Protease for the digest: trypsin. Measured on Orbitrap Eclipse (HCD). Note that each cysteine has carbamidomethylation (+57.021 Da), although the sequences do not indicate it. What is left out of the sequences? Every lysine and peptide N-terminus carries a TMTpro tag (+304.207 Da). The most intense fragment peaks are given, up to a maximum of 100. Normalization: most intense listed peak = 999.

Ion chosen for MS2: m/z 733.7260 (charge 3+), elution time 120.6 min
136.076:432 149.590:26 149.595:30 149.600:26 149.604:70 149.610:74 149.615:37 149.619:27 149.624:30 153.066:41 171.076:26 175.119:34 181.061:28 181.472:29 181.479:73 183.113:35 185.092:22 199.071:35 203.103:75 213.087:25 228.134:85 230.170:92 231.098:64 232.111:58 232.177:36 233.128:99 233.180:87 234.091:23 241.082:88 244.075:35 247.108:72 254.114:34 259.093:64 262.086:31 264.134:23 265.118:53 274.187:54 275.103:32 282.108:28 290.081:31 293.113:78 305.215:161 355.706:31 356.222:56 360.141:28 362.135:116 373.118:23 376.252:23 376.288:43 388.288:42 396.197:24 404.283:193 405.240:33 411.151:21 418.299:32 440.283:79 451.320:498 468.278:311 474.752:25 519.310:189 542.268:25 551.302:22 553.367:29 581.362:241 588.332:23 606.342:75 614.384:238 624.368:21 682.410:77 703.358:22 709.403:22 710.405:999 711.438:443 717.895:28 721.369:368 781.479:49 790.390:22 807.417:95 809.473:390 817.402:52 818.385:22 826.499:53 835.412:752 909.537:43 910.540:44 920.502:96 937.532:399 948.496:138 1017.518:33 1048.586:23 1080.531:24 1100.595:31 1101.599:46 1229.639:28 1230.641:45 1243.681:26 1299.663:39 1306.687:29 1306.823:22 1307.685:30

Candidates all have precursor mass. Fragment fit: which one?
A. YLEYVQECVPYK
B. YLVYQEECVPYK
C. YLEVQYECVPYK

C, peptide YLEVQYECVPYK. Matched b and y ions by option: 9 for A, 8 for B and 11 for C.

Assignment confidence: 99%
Marked peaks:
136.08 imm. Y
228.13 internal VQ
262.09 internal EC-CO
265.12 internal YE-CO
275.10 internal YE-H2O
290.08 internal EC
293.11 internal YE
305.22 cleaved tag
356.22 y3++
440.28 a1
451.32 y1
468.28 b1
553.37 a2
581.36 b2
614.38 y2
682.41 a3
710.41 b3
711.44 y3
781.48 a4
809.47 b4
909.54 a5
910.54 a5 iso1
920.50 b5-NH3
937.53 b5
1100.60 b6
1229.64 b7